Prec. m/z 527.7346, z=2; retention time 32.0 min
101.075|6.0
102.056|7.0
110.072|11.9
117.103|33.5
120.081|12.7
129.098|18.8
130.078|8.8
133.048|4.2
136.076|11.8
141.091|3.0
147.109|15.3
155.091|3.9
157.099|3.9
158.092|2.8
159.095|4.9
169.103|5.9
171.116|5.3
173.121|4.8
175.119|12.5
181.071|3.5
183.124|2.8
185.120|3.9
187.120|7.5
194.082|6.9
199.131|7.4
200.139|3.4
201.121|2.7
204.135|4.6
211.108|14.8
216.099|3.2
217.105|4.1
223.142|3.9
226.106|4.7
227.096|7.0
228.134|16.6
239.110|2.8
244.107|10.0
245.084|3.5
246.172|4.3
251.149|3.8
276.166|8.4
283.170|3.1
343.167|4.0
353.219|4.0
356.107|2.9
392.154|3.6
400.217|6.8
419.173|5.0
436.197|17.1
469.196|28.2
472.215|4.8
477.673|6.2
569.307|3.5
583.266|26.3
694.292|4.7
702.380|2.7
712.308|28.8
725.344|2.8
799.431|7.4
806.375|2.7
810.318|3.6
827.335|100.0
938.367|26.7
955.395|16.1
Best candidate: VQDEFC(cam)TR
Estimated probability: 0.99
Calculated monoisotopic mass: 1053.4549 Da
Precursor error: -0.3 ppm
Bonds covered: 7 of 7
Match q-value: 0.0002
Protein match: Ly6/PLAUR domain-containing protein 3 (LYPD3, O95274)
Protein positions: 194-201
Organism: Homo sapiens
Observed mass: 1053.455 Da
Peptide ends: one end was not made by the enzyme
Order not fixed by the main ion series: none
Peak labels: 175.119 y1, 276.166 y2, 436.197 y3, 583.266 y4, 712.308 y5, 827.335 y6, 955.395 y7, 228.134 b2, 158.092 y1-NH3, 419.173 y3-NH3, 694.292 y5-H2O, 938.367 y7-NH3, 469.196 y7-H2O^2+, 211.108 b2-NH3, 200.139 a2, 102.056 imm E, 120.081 imm F

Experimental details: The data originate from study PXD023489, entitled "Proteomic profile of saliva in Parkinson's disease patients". The sample material stems from Homo sapiens. Conditions of this sample: material: saliva. Digested with trypsin. Analysis was carried out on Q Exactive.